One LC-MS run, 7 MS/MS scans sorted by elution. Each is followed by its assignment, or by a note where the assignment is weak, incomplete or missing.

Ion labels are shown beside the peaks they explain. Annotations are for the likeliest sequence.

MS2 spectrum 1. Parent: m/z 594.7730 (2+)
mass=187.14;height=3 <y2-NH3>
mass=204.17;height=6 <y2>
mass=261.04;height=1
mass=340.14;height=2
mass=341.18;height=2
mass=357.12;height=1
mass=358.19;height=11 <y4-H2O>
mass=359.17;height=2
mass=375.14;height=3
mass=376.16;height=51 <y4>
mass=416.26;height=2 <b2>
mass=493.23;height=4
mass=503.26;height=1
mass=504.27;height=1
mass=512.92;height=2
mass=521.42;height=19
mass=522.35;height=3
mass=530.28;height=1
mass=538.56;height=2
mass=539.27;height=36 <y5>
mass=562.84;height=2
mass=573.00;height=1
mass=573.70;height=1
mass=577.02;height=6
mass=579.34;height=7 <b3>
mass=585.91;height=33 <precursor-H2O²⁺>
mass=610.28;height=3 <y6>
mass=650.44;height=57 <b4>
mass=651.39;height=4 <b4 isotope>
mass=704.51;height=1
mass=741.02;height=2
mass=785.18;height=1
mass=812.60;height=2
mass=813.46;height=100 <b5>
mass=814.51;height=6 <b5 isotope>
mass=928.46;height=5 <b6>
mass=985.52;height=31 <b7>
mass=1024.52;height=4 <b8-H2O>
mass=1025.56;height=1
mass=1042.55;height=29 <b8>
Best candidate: [TMT6plex]-ADYAYN[Deamidated]GGQ - fairly confident

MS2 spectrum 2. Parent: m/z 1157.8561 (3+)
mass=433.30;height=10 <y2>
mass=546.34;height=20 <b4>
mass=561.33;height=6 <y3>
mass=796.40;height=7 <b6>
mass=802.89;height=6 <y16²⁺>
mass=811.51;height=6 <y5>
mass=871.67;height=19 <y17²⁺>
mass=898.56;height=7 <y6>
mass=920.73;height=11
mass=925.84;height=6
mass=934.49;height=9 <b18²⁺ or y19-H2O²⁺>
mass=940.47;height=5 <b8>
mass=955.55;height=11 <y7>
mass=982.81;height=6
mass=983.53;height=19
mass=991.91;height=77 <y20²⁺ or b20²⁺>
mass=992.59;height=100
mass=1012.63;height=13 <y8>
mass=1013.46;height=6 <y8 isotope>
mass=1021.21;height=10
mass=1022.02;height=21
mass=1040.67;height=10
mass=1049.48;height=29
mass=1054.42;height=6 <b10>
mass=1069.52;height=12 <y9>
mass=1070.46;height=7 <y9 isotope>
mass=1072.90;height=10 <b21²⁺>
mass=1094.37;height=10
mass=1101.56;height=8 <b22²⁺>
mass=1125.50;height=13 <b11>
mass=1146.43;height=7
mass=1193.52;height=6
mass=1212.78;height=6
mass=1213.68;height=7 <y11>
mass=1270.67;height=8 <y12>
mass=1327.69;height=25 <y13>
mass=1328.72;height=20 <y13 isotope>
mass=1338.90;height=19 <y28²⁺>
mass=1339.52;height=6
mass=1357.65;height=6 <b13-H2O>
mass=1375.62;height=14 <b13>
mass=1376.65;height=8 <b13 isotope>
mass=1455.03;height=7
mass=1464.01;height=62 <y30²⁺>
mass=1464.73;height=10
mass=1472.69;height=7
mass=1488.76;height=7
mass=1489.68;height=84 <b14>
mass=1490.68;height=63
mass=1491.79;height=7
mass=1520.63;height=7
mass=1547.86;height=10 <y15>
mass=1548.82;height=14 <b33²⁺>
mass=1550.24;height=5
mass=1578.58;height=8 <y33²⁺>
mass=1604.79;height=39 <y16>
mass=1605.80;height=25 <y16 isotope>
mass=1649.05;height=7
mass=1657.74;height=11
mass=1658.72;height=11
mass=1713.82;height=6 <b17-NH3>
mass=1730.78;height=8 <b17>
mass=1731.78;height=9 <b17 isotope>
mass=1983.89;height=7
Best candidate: [TMT6plex]-SGGN[Deamidated]SYGSGGASYNPGSHGGYGGGSGGGSSYQGK[TMT6plex] - fairly confident

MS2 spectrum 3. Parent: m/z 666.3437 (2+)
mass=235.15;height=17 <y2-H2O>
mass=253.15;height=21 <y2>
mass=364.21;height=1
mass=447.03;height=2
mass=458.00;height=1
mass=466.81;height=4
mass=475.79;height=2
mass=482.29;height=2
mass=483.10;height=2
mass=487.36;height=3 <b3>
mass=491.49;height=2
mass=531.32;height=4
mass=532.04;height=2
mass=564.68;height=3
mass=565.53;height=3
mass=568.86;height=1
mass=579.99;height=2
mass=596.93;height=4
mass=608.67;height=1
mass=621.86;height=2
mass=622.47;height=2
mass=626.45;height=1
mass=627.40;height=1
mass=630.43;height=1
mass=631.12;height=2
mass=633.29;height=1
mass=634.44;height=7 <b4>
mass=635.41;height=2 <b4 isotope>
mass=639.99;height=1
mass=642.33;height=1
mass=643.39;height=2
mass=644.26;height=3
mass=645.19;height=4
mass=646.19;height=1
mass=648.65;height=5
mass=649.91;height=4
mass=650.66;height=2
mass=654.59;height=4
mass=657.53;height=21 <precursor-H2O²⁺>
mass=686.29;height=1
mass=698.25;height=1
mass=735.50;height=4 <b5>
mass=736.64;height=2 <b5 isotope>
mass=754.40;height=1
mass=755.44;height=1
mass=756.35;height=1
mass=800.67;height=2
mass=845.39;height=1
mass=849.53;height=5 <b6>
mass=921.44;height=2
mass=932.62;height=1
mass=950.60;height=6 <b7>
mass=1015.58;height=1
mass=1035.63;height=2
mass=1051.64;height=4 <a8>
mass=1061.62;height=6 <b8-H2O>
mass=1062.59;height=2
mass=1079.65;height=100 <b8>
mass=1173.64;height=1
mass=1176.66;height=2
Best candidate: [TMT6plex]-SGLFTNTEPH - confident

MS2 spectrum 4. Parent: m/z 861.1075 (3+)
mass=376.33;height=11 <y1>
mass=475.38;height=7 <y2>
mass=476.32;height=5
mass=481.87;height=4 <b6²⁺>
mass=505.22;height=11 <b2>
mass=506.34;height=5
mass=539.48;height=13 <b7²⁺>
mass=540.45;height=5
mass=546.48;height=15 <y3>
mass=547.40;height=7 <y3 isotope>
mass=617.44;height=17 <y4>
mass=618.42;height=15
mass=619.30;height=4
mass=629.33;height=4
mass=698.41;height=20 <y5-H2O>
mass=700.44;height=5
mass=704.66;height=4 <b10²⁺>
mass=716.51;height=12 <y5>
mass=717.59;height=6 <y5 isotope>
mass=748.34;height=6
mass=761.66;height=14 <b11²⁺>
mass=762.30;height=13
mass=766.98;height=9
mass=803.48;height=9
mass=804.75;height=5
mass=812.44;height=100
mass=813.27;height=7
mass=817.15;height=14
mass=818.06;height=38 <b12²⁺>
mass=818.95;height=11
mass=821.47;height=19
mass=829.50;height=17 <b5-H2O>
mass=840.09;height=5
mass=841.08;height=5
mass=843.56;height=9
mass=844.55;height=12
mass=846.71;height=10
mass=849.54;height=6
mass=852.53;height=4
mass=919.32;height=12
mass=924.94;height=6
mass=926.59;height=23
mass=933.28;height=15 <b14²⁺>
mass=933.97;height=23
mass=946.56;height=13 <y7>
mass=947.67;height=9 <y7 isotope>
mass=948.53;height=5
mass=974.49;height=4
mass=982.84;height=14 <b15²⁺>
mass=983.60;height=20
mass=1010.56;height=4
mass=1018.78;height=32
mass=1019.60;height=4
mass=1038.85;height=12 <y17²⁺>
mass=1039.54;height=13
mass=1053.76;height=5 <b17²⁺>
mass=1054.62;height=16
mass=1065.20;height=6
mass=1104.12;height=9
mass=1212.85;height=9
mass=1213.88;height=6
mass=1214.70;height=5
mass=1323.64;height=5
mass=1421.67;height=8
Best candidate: [TMT6plex]-C[Carbamidomethyl]DGERDDTTQNITEVAAVK[TMT6plex] with an M+1 precursor - fairly confident or [TMT6plex]-C[Carbamidomethyl]DGERDDTTQN[Deamidated]ITEVAAVK[TMT6plex] - doubtful
Deamidation and a 13C precursor both add about 1 Da.

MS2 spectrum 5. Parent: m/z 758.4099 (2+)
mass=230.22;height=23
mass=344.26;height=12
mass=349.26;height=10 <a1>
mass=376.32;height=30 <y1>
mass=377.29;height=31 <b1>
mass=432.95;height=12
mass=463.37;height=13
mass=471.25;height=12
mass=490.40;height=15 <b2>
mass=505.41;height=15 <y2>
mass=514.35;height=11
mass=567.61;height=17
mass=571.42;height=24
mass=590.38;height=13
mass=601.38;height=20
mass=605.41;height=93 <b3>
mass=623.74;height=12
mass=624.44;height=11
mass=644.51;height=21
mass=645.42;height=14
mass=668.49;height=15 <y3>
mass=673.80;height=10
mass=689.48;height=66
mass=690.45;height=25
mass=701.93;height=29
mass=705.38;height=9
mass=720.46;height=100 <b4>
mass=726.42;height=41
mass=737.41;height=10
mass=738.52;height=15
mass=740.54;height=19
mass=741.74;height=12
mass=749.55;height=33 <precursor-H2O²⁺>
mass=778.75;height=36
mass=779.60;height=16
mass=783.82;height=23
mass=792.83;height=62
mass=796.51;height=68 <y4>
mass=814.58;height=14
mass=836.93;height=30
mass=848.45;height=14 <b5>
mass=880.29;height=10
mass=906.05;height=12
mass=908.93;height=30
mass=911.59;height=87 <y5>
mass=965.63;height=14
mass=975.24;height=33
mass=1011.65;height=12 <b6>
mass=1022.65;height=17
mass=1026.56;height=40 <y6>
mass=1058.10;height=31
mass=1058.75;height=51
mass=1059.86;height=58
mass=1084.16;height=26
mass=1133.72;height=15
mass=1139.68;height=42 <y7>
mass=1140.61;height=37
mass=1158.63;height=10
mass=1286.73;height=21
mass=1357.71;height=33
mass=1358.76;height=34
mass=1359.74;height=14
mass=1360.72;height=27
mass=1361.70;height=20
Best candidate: [TMT6plex]-FIN[Deamidated]DQYEK[TMT6plex] - confident

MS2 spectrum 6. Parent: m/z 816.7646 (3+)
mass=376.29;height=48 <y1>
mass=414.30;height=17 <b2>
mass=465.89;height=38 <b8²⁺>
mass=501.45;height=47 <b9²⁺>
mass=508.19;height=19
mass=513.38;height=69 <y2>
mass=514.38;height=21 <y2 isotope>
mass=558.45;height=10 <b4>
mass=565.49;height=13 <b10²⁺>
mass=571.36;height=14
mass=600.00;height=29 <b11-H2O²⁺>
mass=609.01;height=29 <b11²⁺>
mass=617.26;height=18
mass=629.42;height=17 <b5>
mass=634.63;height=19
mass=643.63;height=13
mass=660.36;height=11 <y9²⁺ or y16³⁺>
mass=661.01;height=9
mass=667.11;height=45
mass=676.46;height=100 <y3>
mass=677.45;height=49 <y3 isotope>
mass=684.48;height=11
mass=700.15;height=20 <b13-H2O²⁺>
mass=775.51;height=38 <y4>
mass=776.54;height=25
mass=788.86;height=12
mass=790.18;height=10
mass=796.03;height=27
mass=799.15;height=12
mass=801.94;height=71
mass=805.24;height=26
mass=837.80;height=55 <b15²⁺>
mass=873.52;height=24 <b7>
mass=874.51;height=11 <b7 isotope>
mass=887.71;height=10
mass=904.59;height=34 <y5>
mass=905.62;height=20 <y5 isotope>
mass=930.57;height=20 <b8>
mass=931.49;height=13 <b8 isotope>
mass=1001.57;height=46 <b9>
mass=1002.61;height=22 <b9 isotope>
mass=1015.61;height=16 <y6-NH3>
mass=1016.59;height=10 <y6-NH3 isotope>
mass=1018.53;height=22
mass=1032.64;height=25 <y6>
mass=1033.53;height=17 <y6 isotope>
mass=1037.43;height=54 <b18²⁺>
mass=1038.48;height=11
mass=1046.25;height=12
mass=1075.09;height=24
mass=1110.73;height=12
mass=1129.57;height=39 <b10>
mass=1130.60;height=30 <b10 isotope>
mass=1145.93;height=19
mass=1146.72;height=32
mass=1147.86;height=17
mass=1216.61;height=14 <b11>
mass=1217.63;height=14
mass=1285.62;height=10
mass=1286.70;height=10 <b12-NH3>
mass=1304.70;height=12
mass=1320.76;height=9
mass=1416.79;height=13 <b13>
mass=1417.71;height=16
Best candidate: [TMT6plex]-AIGSAS[Formyl]EGAQSSLQEVYHK[TMT6plex] - leaning or [TMT6plex]-AIGS[Formyl]ASEGAQSSLQEVYHK[TMT6plex] - doubtful
These differ only in where the modification sits.

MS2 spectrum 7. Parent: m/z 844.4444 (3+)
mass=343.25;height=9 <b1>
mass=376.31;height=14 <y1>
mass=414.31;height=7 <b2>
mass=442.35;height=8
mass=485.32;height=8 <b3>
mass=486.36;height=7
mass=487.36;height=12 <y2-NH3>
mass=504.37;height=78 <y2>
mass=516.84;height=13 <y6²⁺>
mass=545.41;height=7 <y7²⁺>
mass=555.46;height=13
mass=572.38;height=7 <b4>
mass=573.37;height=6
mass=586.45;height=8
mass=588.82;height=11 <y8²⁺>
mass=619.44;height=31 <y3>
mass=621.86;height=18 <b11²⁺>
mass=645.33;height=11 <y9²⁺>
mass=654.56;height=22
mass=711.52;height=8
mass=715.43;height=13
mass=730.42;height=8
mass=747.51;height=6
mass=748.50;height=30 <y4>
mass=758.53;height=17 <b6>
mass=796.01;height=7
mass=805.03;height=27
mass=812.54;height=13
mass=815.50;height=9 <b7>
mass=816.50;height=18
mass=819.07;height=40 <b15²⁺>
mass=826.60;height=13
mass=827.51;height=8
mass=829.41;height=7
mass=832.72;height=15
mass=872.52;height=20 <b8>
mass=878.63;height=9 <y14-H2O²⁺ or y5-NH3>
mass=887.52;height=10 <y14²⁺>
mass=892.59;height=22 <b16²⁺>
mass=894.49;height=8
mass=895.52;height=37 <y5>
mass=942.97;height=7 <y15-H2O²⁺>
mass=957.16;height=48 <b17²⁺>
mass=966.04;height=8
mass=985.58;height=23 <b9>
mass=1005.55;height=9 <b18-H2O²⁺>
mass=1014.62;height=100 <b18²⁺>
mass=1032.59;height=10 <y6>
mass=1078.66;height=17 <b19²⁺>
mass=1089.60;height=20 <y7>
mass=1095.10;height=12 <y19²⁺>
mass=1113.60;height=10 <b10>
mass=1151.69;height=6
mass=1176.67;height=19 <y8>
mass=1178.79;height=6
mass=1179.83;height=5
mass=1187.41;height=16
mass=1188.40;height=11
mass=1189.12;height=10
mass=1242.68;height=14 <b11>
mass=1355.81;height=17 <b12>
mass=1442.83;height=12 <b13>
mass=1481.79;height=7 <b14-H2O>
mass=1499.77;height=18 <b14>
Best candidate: [TMT6plex]-LAASGEGGLQELSGHFEN[Deamidated]QK[TMT6plex] - confident

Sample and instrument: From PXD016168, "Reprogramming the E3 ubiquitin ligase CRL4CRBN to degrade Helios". Species of origin: Homo sapiens. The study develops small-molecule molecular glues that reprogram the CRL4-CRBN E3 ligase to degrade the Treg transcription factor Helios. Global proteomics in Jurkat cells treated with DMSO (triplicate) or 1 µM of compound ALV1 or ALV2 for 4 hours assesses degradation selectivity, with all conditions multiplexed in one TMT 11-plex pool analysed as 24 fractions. Conditions of this sample: run type: fraction series; strain: Jurkat; material: cells; health: T-cell acute lymphoblastic leukemia cell line; time: 4 hours; tmt channels: vehicle (DMSO) x3, ALV1 1 µM, ALV2 1 µM; fraction: 8. Proteolysis was carried out with trypsin. Instrument: Orbitrap Fusion Lumos; fragmentation: CID. Fragment m/z values are accurate only to about 0.5.